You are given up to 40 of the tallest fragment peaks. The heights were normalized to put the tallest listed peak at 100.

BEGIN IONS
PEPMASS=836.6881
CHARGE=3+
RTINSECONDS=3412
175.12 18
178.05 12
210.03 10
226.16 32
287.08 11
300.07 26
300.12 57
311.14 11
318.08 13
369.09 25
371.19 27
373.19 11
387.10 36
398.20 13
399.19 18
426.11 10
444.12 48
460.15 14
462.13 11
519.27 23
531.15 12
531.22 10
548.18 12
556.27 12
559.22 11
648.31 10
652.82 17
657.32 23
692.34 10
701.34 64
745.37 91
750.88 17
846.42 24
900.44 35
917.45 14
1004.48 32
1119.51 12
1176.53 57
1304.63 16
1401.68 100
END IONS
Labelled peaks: y1 = 175.12, y4 = 519.27, y5 = 648.31, y6 = 745.37, y6++ = 373.19, y7 = 846.42, y8 = 917.45, y9 = 1004.48, y10 = 1119.51, y11 = 1176.53, y12 = 1304.63, y12++ = 652.82, y13 = 1401.68, y13++ = 701.34, y14++ = 750.88, y17++ = 900.44, b3 = 318.08, b5 = 462.13, y13-H2O++ = 692.34, b3-H2O = 300.07, b4-H2O = 387.10, b5-H2O = 444.12, b6-H2O = 531.15, int PK = 226.16, int PSD = 300.12, int PKGD = 398.20, int PSDV = 399.19, int C[+57.0215]PSD = 460.15, int PKGDSA = 556.27
Best match: C[+39.9949]SSSGSC[+57.0215]PSDVPKGDSATPEC[+57.0215]ALR, 70%

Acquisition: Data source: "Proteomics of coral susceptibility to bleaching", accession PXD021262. Coral tissue and skeleton crushed, sonicated in 6 M urea, reduced (TCEP), alkylated (IAA), trypsin digested, C18 desalted with PRTC standard; 90 min 5–35% acetonitrile gradient on 40 cm C18 column, Q Exactive HF, DDA. Conditions of this sample: organism: Montipora capitata; material: coral tissue and skeletal matrix. The protease used was trypsin. Fragmentation mode: HCD.